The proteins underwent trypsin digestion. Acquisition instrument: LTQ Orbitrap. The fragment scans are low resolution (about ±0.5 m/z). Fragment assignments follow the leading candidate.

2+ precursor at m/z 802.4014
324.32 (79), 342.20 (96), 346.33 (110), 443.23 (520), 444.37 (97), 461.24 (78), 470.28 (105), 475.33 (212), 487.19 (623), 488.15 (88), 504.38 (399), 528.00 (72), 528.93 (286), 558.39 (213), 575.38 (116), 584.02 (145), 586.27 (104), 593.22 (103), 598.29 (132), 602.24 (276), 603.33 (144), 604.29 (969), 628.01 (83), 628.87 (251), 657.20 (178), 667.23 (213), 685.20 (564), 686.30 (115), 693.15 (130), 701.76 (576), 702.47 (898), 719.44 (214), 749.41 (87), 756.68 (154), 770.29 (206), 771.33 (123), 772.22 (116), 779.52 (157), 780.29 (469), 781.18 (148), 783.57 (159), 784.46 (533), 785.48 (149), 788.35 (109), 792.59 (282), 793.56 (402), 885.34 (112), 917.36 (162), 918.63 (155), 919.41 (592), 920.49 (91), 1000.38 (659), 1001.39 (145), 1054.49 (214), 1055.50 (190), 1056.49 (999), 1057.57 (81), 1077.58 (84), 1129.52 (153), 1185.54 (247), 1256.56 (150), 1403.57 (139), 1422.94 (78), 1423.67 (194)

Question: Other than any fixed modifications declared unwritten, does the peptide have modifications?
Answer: Yes, specifically carbamidomethylation on C11, a heavy SILAC label on K12 and a heavy SILAC label on R13.

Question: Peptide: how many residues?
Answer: It has 13 residues.

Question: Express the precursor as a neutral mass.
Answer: Take the m/z, subtract 1.00728, multiply what remains by 2, and you get 1602.788 Da.

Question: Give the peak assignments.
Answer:
y8	1056.49
y4	604.29
y11++	702.47
b9	1000.38
y7	919.41
b6	685.20
b8++	443.23
b7-H2O	780.29
p-H2O++	793.56
y8++	528.93
y10++	628.87
y9	1185.54
y5	719.44
b6-H2O	667.23
y3	475.33
b12	1423.67
b10	1129.52
y10	1256.56
b7-H2O isotope	781.18
b9 isotope	1001.39
y11	1403.57
b6 isotope	686.30
b8	885.34
y6-H2O	788.35
y4-H2O	586.27
y9++	593.22
y7 isotope	920.49
y8 isotope	1057.57

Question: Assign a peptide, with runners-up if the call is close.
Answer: TVFAEHISDEC(cam)K(+6)R(+6)
How sure: 0.99